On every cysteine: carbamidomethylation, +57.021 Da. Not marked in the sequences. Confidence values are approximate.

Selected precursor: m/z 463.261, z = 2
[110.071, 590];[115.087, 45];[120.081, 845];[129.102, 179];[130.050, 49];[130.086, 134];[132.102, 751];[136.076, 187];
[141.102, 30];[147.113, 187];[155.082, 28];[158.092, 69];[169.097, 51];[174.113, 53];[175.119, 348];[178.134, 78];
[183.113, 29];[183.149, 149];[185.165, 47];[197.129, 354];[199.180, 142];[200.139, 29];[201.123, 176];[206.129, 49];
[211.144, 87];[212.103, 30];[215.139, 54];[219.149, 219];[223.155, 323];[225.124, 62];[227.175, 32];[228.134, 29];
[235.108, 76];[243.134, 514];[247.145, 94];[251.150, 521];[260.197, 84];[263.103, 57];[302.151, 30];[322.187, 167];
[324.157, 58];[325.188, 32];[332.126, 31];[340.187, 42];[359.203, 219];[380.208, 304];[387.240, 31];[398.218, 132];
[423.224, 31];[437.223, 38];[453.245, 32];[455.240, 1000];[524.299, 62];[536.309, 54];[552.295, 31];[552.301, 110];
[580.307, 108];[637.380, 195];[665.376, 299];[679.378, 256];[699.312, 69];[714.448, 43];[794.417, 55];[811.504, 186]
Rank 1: HLFGPLEL
Certainty: high
Modifications: none | Monoisotopic mass: 924.5069 Da | Matched intensity: 57% | Backbone bonds with an ion: 6 of 7 | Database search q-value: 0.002 | Precursor neutral mass: 924.507 Da | Residues whose order the peaks leave open: H1-L2
Peak identities:
* 455.240 = b4
* 120.081 = immonium F
* 132.102 = y1
* 110.071 = immonium H
* 251.150 = b2
* 243.134 = y2-H2O
* 223.155 = a2
* 380.208 = b3-H2O
* 665.376 = b6
* 637.380 = a6
* 183.149 = internal-PL-CO
* 398.218 = b3
* 211.144 = internal-PL
* 524.299 = a5
* 794.417 = b7
* 340.187 = internal-PLE
* 552.295 = b5
* 302.151 = internal-FGP
* 155.082 = internal-GP

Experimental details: Species in the dataset: Spodoptera frugiperda and Trichoplusia ni. Conditions of this sample: strain: Sf21; material: cells; extract: tryptic peptides, high pH reversed-phase prefractionated; method: MaxQuant Andromeda peak list, HCD FTMS. Peptides were produced with trypsin as the protease. Peaks come from MaxQuant's processed lists, in which most multiply charged fragments are given as 1+.